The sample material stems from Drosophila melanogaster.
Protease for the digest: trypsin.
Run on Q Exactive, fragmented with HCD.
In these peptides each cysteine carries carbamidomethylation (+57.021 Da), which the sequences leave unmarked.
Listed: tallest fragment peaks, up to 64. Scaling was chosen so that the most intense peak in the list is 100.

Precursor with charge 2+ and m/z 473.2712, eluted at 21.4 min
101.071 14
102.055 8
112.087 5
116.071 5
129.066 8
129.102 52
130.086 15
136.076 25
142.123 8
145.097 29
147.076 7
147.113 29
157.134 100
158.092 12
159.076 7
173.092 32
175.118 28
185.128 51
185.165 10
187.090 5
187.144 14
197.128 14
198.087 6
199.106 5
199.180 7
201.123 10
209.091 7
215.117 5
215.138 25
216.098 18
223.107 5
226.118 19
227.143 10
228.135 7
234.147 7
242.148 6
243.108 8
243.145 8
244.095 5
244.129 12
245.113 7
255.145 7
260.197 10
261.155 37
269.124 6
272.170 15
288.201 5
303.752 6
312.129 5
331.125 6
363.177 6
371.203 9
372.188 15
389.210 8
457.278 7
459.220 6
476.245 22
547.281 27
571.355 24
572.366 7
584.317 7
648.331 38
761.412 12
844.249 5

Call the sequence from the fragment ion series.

The precursor at m/z 473.2712 with charge 2+ has a neutral mass of 944.528 Da.

In the y series, reading runs from the C-terminus and begins at water plus a proton (19.018):
y1 147.113: +128.095 = K
y2 261.155: +114.042 = N
y3 389.210: +128.055 = Q
y4 476.245: +87.035 = S
y5 547.281: +71.036 = A
y6 648.331: +101.050 = T
y7 761.412: +113.081 = L/I
From the last y ion to the whole peptide (MH+): 184.12 = a gap that fits A + L/I (order open)

That gives [184.12]LTASQNK; these steps do not settle the rest. L stands for leucine or isoleucine, which have the same mass.

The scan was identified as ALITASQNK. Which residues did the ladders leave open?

184.12 Da is AL, whose residues add up to 184.121.
Its calculated mass is 944.529 Da, and the precursor gives 944.528.

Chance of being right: 0.99
Explained peaks: 147.11 is y1, 261.16 is y2, 389.21 is y3, 476.25 is y4, 547.28 is y5, 648.33 is y6, 761.41 is y7, 185.13 is b2, 129.10 is y1-H2O, 130.09 is y1-NH3, 243.15 is y2-H2O, 244.13 is y2-NH3, 371.20 is y3-H2O, 372.19 is y3-NH3, 459.22 is y4-NH3, 157.13 is a2, 101.07 is immonium Q